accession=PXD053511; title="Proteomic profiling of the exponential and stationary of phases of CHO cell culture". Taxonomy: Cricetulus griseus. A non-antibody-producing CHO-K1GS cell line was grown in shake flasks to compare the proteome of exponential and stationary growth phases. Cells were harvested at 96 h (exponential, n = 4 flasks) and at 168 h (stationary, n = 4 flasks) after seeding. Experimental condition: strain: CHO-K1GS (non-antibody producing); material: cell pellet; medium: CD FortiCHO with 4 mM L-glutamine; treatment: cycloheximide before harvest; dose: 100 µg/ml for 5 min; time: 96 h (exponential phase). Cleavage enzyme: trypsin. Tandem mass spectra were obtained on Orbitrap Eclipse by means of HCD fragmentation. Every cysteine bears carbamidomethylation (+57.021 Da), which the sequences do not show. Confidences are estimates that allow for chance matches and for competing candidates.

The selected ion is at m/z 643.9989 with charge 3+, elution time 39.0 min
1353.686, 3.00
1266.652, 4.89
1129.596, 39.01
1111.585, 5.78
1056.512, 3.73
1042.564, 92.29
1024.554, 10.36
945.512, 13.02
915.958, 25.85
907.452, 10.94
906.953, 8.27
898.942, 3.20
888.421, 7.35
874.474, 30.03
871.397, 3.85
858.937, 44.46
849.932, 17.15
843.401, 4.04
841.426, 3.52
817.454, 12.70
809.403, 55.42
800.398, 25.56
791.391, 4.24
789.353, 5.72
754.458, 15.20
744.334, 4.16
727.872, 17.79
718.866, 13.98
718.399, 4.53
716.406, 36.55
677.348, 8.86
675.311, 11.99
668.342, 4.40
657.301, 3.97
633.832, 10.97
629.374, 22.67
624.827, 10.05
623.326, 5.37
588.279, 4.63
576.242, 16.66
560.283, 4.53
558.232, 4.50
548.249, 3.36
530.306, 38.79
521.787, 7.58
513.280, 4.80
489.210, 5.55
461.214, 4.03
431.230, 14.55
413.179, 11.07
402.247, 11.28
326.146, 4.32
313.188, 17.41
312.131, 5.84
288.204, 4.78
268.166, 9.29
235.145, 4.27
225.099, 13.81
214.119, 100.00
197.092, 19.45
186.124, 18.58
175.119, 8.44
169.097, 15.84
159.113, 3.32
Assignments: 175.119 -> y1 +R, 288.204 -> y2 +L, 402.247 -> y3 +N, 530.306 -> y4 +Q, 629.374 -> y5 +V, 716.406 -> y6 +S, 817.454 -> y7 +T, 874.474 -> y8 +G, 945.512 -> y9 +A, 1042.564 -> y10 +P, 521.787 -> y10^2, 1129.596 -> y11 +S, 1266.652 -> y12 +H, 633.832 -> y12^2, 1353.686 -> y13 +S, 677.348 -> y13^2, 727.872 -> y14^2 +T, 809.403 -> y15^2 +Y, 858.937 -> y16^2 +V, 915.958 -> y17^2 +N, 214.119 -> b2 +VN, 313.188 -> b3 +V, 888.421 -> b8, 1056.512 -> b10 +PA, 513.280 -> y4-NH3, 1024.554 -> y10-H2O, 1111.585 -> y11-H2O, 624.827 -> y12-H2O^2, 668.342 -> y13-H2O^2, 718.866 -> y14-H2O^2, 800.398 -> y15-H2O^2, 849.932 -> y16-H2O^2, 906.953 -> y17-H2O^2, 907.452 -> y17-NH3^2, 197.092 -> b2-NH3, 871.397 -> b8-NH3, 186.124 -> a2, 169.097 -> internal-PA, 225.099 -> internal-SH, 312.131 -> internal-SHS, 326.146 -> internal-TSH, 413.179 -> internal-TSHS, 489.210 -> internal-YTSH
Peptide matches:
* VNVYTSHSPAGTSVQNLR (99%)
Formula: C82H132N26O28; Calculated mass: 1928.9704 Da; Error: +2.3 ppm; Matched intensity: 86%; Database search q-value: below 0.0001; Order taken from the database: none